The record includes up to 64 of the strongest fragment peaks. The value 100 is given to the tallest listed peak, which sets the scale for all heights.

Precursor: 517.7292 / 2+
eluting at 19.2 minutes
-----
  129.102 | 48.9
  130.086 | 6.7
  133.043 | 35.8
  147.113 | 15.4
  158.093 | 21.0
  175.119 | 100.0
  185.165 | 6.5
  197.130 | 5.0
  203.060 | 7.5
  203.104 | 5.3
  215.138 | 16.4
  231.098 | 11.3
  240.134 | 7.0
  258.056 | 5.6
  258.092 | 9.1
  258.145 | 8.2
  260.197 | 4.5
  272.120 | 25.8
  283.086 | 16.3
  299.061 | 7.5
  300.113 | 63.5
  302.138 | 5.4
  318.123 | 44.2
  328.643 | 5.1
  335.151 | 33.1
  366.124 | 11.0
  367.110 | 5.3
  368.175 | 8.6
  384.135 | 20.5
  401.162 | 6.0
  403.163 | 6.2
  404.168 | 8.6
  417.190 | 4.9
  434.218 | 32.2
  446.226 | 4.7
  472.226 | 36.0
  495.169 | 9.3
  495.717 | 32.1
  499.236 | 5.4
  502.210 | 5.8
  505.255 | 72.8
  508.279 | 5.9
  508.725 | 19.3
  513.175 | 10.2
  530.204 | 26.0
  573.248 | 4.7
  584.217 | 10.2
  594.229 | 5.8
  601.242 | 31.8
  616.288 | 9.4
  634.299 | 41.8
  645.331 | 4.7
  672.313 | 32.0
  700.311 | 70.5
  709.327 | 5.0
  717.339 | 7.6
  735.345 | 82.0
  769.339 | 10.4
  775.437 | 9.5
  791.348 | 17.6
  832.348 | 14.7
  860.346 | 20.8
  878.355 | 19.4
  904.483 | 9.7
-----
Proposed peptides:
1. C[Pyro-carbamidomethyl]RTEAVC[Carbamidomethyl]R (confidence 90%)
Calculated mass: 1033.4433 Da
Precursor error: +0.5 ppm
Matched intensity: 71%
Cleavages seen: 7 of 7
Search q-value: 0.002
Precursor neutral mass: 1033.444 Da
Ion assignments: 133.043 Imm-C(cam), 158.093 y1-NH3, 175.119 y1, 203.104 internal-TE-CO, 231.098 internal-TE, 272.120 a2, 283.086 b2-NH3, 300.113 b2, 318.123 y2-NH3, 335.151 y2, 368.175 y6^2, 384.135 b3-NH3, 401.162 b3, 417.190 y3-NH3, 434.218 y3, 446.226 y7^2, 502.210 a4, 505.255 y4, 508.725 p-H2O^2, 513.175 b4-NH3, 530.204 b4, 573.248 a5, 584.217 b5-NH3, 601.242 b5, 616.288 y5-H2O, 634.299 y5, 672.313 a6, 700.311 b6, 717.339 y6-H2O, 735.345 y6, 832.348 a7, 860.346 b7

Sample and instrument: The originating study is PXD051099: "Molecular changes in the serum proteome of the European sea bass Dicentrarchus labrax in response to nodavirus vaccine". The biological source of the sample is Dicentrarchus labrax. Conditions of this sample: material: blood serum. Enzyme used for proteolysis: trypsin. Measured on Orbitrap Exploris 480.